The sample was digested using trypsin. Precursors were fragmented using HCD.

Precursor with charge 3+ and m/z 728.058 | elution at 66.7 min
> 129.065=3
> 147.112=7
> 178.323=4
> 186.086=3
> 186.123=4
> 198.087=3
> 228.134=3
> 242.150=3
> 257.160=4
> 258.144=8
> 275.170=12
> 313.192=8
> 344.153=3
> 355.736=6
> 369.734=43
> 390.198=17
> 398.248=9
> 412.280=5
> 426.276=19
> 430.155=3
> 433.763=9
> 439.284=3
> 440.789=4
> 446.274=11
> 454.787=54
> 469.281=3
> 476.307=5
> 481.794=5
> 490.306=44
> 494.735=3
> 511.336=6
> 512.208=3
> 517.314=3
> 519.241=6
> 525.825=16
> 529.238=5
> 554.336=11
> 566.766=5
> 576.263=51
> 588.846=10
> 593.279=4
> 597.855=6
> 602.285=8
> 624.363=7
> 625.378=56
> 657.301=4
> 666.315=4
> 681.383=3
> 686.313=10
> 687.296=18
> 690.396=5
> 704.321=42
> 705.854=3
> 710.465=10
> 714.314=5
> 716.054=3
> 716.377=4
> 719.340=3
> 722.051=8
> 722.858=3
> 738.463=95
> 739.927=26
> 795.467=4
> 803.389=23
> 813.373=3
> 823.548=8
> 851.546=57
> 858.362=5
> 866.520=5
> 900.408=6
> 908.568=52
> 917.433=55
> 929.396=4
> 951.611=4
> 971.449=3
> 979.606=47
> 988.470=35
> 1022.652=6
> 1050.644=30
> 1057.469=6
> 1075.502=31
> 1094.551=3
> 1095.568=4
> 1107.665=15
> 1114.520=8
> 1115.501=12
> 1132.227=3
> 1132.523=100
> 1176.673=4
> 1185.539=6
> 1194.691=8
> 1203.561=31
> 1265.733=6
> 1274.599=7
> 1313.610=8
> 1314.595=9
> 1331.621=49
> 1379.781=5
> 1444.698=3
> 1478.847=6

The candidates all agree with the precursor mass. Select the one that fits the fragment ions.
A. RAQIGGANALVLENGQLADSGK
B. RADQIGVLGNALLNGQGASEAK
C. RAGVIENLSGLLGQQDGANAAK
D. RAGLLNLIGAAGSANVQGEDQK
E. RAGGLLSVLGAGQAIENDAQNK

Candidate D: RAGLLNLIGAAGSANVQGEDQK. b and y ions with a match: 2 for A, 1 for B, 1 for C, 43 for D and 1 for E.

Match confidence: 99%
Matched peaks:
m/z 129.07: int. AG
m/z 147.11: y1+
m/z 186.09: int. AN
m/z 228.13: int. LN
m/z 242.15: int. AGL
m/z 257.16: y2-H2O+
m/z 258.14: y2-NH3+
m/z 275.17: y2+
m/z 313.19: b6++
m/z 344.15: y6-NH3++
m/z 369.73: b7++
m/z 390.20: y3+
m/z 398.25: b4+
m/z 426.28: b8++
m/z 430.16: int. QGED
m/z 446.27: b9-NH3++
m/z 454.79: b9++
m/z 481.79: b10-NH3++
m/z 490.31: b10++
m/z 494.74: y9++
m/z 511.34: b5+
m/z 517.31: b11-NH3++
m/z 519.24: y4+
m/z 525.83: b11++
m/z 554.34: b12++
m/z 566.77: y11++
m/z 576.26: y5+
m/z 588.85: b13-H2O++
m/z 593.28: y12-H2O++
m/z 597.86: b13++
m/z 602.29: y12++
m/z 624.36: b14-H2O++
m/z 625.38: b6+
m/z 657.30: y14-H2O++
m/z 666.32: y14++
m/z 681.38: b15-H2O++
m/z 686.31: y6-H2O+
m/z 687.30: y6-NH3+
m/z 690.40: b15++
m/z 704.32: y6+
m/z 710.47: a7+
m/z 722.05: precursor-H2O+++
m/z 722.86: y15++
m/z 738.46: b7+
m/z 739.93: b16++
m/z 803.39: y7+
m/z 823.55: a8+
m/z 851.55: b8+
m/z 900.41: y8-NH3+
m/z 908.57: b9+
m/z 917.43: y8+
m/z 951.61: a10+
m/z 971.45: y9-NH3+
m/z 979.61: b10+
m/z 988.47: y9+
m/z 1022.65: a11+
m/z 1050.64: b11+
m/z 1075.50: y10+
m/z 1107.67: b12+
m/z 1114.52: y11-H2O+
m/z 1115.50: y11-NH3+
m/z 1132.52: y11+
m/z 1194.69: b13+
m/z 1203.56: y12+
m/z 1265.73: b14+
m/z 1274.60: y13+
m/z 1313.61: y14-H2O+
m/z 1314.60: y14-NH3+
m/z 1331.62: y14+
m/z 1379.78: b15+
m/z 1444.70: y15+
m/z 1478.85: b16+